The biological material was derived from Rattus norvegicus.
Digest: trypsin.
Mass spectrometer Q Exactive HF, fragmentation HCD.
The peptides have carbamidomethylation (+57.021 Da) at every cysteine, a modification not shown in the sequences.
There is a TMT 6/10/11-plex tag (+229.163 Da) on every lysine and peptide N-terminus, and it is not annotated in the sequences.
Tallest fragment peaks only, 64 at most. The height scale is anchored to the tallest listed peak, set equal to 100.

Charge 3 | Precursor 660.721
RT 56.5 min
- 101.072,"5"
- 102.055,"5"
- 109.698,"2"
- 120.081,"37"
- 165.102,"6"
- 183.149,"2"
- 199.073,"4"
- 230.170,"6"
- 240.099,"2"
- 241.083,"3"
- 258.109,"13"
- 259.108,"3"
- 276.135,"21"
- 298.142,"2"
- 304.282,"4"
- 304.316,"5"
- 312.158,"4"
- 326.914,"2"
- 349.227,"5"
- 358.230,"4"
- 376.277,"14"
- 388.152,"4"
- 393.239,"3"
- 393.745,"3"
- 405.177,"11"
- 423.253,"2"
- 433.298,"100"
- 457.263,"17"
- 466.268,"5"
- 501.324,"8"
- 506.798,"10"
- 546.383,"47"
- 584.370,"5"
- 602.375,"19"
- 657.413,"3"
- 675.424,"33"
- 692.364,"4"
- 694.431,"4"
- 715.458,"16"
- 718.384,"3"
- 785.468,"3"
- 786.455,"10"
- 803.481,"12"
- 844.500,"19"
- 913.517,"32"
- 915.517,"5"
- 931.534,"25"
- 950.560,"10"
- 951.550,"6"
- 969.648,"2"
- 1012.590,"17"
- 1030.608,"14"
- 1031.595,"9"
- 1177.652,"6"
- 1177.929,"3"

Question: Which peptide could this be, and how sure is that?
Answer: SLATLESVFQELGK - high, 99%

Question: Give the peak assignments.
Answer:
imm. Q: 101.072
imm. E: 102.055
imm. F: 120.081
whole tag: 230.170
internal QE-18: 240.099
internal QE: 258.109
internal FQ: 276.135
y1: 376.277
y5-18^2: 393.239
internal FQE: 405.177
y2: 433.298
b3: 501.324
y3: 546.383
b4-18: 584.370
b4: 602.375
y4-18: 657.413
y4: 675.424
b5: 715.458
y5-18: 785.468
y5-17: 786.455
y5: 803.481
b6: 844.500
b7-18: 913.517
b7: 931.534
y6: 950.560
b8-18: 1012.590
b8: 1030.608

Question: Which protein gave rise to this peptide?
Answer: Secretogranin-2 (Scg2, P10362), residues 196 to 209 (other genes whose proteins hold it: 1).

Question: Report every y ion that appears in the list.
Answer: y1, y2, y3, y4, y5 and y6.